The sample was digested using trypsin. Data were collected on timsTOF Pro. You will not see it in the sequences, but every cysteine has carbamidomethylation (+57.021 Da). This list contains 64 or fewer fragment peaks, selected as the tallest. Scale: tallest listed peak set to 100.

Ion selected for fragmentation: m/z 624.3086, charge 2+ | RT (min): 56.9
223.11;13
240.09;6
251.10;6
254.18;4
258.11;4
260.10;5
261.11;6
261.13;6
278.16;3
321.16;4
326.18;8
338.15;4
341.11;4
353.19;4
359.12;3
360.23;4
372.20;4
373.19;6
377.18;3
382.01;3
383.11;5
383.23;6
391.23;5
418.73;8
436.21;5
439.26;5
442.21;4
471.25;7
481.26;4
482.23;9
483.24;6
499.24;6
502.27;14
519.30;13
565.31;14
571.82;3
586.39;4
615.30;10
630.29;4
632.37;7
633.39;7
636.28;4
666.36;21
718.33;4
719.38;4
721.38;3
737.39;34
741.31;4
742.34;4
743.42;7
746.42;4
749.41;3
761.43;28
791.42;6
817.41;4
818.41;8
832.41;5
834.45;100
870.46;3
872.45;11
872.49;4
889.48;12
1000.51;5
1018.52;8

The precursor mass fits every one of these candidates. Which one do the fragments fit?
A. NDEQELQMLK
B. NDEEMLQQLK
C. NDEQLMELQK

A.

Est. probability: 0.90
Fragment matches:
y(3) 391.23
y(4) 519.30
y(5) 632.37
y(6) 761.43
y(7) 889.48
y(8) 1018.52
b(3) 359.12
y(4)-NH3 502.27
y(6)-H2O 743.42
y(7)-NH3 872.45
y(8)-H2O 1000.51
b(3)-H2O 341.11
precursor-H2O(2+) 615.30